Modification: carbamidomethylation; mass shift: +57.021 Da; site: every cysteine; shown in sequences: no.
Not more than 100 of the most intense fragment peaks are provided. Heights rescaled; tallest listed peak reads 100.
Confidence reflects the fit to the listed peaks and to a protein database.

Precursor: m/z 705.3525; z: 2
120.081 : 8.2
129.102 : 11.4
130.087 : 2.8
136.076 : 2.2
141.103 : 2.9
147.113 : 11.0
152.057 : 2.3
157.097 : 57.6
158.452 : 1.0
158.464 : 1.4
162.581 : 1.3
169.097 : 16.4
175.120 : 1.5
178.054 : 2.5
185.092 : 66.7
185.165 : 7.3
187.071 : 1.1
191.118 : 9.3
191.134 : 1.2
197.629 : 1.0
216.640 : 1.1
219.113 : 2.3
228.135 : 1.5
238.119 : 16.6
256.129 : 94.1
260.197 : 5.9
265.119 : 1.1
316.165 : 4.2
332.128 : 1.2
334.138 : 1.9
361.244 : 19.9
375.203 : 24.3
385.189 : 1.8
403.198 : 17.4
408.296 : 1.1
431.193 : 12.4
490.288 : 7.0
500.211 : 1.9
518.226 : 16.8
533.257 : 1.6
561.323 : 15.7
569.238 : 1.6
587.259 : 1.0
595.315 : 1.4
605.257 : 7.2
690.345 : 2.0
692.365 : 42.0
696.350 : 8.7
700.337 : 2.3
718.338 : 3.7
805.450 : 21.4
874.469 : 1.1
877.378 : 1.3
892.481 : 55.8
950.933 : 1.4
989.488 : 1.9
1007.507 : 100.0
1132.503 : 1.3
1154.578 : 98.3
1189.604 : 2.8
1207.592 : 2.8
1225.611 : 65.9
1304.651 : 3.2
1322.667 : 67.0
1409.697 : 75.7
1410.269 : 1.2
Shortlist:
- SPAFDSIMAETLK (99%)
Modified residues: none | Monoisotopic mass: 1408.6908 Da | Error: -0.3 ppm | Backbone bonds with an ion: 12 of 12 | From protein: Periplasmic oligopeptide-binding protein OppA (oppA, P23843) | Location: 469-481 | Organism: Escherichia coli
Fragment ions: 120.081 [Imm-F] | 129.102 [y(1)-18] | 130.087 [y(1)-17] | 141.103 [int PA-28] | 147.113 [y(1)] | 157.097 [a(2)] | 169.097 [int PA] | 185.092 [b(2)] | 191.118 [int AF-28] | 219.113 [int AF] | 228.135 [a(3)] | 238.119 [b(3)-18] | 256.129 [b(3)] | 260.197 [y(2)] | 316.165 [int PAF] | 332.128 [int MAE] | 334.138 [int AFD] | 361.244 [y(3)] | 375.203 [a(4)] | 385.189 [b(4)-18] | 403.198 [b(4)] | 431.193 [int PAFD] | 490.288 [y(4)] | 500.211 [b(5)-18] | 518.226 [b(5)] | 561.323 [y(5)] | 605.257 [b(6)] | 690.345 [a(7)] | 692.365 [y(6)] | 696.350 [p-18^2] | 700.337 [b(7)-18] | 718.338 [b(7)] | 805.450 [y(7)] | 874.469 [y(8)-18] | 892.481 [y(8)] | 1007.507 [y(9)] | 1132.503 [b(11)-18] | 1154.578 [y(10)] | 1225.611 [y(11)] | 1304.651 [y(12)-18] | 1322.667 [y(12)] | 1409.697 [p]

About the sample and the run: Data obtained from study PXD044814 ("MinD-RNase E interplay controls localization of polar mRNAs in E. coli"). The sample originates from Escherichia coli. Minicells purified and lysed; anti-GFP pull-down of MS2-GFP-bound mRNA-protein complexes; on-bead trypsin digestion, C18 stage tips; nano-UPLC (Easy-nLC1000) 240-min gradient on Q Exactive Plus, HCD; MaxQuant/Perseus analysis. Proteolysis: trypsin. MS/MS acquired on Q Exactive Plus. The peak lists were processed by MaxQuant, which moves fragments of known charge to their 1+ m/z.